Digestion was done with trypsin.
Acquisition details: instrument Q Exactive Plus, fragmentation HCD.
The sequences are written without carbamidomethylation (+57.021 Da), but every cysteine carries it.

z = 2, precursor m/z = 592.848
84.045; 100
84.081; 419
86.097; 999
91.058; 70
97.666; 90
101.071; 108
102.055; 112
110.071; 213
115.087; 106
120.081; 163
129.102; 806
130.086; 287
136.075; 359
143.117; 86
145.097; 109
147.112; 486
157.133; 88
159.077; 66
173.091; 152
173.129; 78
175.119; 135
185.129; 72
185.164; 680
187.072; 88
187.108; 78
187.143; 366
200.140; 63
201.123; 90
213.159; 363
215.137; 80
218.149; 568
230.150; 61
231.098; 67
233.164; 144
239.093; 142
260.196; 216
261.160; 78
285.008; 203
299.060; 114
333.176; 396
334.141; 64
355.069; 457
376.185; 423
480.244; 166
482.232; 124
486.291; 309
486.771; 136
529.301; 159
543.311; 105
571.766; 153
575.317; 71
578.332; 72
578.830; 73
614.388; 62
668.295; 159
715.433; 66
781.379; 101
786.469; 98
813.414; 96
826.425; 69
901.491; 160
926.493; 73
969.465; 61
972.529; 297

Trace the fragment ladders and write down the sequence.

Charge 2+ and m/z 592.848 put the neutral mass of the precursor at 1183.681 Da.

y ladder, starting at 19.018 for water plus a proton, read from the C-terminus:
y1 147.112: +128.094 = K
y2 260.196: +113.084 = L/I
y4 486.291: +226.095 = a gap (could be E + P, in either order)
y5 614.388: +128.097 = K
y6 715.433: +101.045 = T
y7 786.469: +71.036 = A
y8 901.491: +115.022 = a gap consistent with D
y9 972.529: +71.038 = A
Subtract the last y ion from the whole peptide (MH+): 212.16 = a gap (could be L/I + V, in either order)

Combined: [gap 212.16]A[gap 115.022]ATK[gap 226.095]LK. These steps give only the mass of each gap. L is written for L/I.

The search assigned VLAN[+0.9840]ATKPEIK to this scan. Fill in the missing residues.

212.16: VL, 212.152 by calculation
115.022: N[+0.9840], 115.027 by calculation
226.095: PE, 226.095 by calculation
The whole peptide comes to 1183.681 Da, against 1183.681 measured.

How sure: 99%
Fragment assignments: 84.05 = Imm-E-H2O | 84.08 = Imm-K-NH3 | 86.10 = Imm-L/I | 102.06 = Imm-E | 129.10 = y1-H2O+ | 130.09 = y1-NH3+ | 147.11 = y1+ | 185.16 = a2+ | 213.16 = b2+ | 260.20 = y2+ | 486.29 = y4+ | 486.77 = y9++ | 543.31 = y10++ | 614.39 = y5+ | 715.43 = y6+ | 786.47 = y7+ | 901.49 = y8+ | 972.53 = y9+